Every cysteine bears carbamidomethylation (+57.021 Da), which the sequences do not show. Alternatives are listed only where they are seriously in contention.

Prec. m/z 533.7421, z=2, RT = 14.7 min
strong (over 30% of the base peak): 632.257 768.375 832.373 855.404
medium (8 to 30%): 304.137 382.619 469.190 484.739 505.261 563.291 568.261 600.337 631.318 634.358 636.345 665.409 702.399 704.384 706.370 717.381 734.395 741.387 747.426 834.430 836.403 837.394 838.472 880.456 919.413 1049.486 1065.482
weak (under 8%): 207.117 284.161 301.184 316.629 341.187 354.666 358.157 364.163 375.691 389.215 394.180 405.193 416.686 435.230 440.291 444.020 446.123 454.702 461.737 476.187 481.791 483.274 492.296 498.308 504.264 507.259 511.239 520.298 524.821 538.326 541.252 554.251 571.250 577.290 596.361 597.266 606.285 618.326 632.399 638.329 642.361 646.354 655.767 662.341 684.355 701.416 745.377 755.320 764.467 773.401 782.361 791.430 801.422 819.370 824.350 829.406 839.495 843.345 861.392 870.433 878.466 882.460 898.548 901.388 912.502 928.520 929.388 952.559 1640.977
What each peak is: 316.629 -> y4^2+ | 405.193 -> y3-CH4SO | 416.686 -> y6^2+ | 435.230 -> b4 | 469.190 -> y3 | 568.261 -> y4-CH4SO | 632.257 -> y4 | 768.375 -> y6-CH4SO | 832.373 -> y6 | 855.404 -> y7-CH4SO | 901.388 -> y7-H2O | 919.413 -> y7
Match: FSSLYM(+15.99)M(+15.99)R
Estimated probability: 0.85
Also possible: n/a
Calculated monoisotopic mass: 1065.4623 Da
Precursor error: +6.8 ppm
Backbone bonds with an ion: 4 of 7
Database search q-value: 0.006

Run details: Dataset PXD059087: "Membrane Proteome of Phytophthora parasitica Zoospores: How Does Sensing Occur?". The sample was sourced from Phytophthora nicotianae. Recorded for this sample: material: zoospore flagella membrane fraction; time: zoospore stage; medium: V8 liquid medium, then 2% water agar for 7 days, zoospores released in water; extract: membrane-enriched (Mem-PER), SDS-PAGE gel band in-gel tryptic digest. The protease here was trypsin. Tandem mass spectra were obtained on timsTOF Pro.